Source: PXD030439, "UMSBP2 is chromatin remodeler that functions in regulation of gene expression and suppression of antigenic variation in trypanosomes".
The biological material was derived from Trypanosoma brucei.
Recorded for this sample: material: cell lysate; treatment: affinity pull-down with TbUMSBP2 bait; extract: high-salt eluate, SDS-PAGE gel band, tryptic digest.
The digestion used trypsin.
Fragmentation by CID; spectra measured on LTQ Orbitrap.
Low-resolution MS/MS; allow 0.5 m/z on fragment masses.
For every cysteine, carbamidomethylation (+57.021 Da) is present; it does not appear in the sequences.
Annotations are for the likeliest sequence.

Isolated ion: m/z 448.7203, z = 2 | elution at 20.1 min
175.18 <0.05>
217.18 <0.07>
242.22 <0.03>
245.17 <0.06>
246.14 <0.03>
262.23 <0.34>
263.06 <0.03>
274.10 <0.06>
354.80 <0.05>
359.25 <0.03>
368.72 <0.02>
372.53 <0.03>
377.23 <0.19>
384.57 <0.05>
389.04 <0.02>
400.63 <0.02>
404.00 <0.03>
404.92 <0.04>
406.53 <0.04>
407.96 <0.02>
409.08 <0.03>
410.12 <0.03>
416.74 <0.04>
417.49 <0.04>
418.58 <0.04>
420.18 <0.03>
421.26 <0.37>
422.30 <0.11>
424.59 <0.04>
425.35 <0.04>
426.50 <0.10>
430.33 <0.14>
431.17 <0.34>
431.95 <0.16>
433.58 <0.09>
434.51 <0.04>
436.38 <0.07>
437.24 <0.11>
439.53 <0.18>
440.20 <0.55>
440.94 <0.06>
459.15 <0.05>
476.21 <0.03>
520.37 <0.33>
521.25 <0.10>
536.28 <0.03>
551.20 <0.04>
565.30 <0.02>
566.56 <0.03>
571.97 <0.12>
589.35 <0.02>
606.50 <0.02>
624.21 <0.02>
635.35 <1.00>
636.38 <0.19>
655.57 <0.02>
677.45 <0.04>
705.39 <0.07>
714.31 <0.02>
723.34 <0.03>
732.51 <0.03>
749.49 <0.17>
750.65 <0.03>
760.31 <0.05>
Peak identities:
635.35  y5
440.20  parent-H2O²⁺
421.26  y3
262.23  b2
520.37  y4
636.38  y5 iso1
377.23  b3
749.49  y6
422.30  y3 iso1
521.25  y4 iso1
705.39  b6-NH3
245.17  b2-NH3
175.18  y1
359.25  b3-H2O
750.65  y6 iso1
476.21  b4
Likeliest peptide: FNDVM(ox)VR [0.99]
PTMs: oxidation on M5
Chemical formula: C38H61N11O12S
Precursor error: +4.3 ppm
Bonds covered: 5 of 6
Protein's organism: Trypanosoma brucei
Measured neutral mass: 895.426 Da
Residues the ladder does not order: M5-V6